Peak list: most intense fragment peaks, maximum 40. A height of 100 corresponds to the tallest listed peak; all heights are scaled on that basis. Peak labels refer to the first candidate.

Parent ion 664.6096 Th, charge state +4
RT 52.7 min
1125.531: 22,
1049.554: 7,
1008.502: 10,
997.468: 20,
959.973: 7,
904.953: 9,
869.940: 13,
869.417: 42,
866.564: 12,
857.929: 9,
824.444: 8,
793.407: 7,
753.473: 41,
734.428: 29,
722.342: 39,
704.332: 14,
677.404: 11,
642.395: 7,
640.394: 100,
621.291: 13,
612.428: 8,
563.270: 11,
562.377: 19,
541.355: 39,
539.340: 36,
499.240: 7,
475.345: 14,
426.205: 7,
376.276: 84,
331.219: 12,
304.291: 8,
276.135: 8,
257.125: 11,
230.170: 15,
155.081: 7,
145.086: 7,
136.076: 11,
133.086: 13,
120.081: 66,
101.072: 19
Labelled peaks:
376.276  y1 +K(tmt)
475.345  y2 +V
562.377  y3 +S
677.404  y4 +D
734.428  y5 +G
793.407  y13++
857.929  y14++ +E
959.973  y16++ +GF
1008.502  y17++ +P
331.219  b1 +(tmt)-T
541.355  b3 +PL
120.081  immonium F
230.170  intact tag
Assignment: (tmt)-TPLVPGFEC(cam)SGIVEALGDSVK(tmt) with a sodium ion in place of a proton (+21.982 Da); the site is not settled
Assignment confidence: 90%
From protein: Vesicle amine transport 1-like (Vat1l, M0R3N4)
Residues: 96-116
Taxon: Rattus norvegicus

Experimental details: The sample was taken from Rattus norvegicus. The sample: material: adenohypophysis; multiplexed conditions: negative control and GnRH (gonadorelin) treated. For digestion, trypsin was used. Spectra were recorded on Q Exactive HF using HCD fragmentation.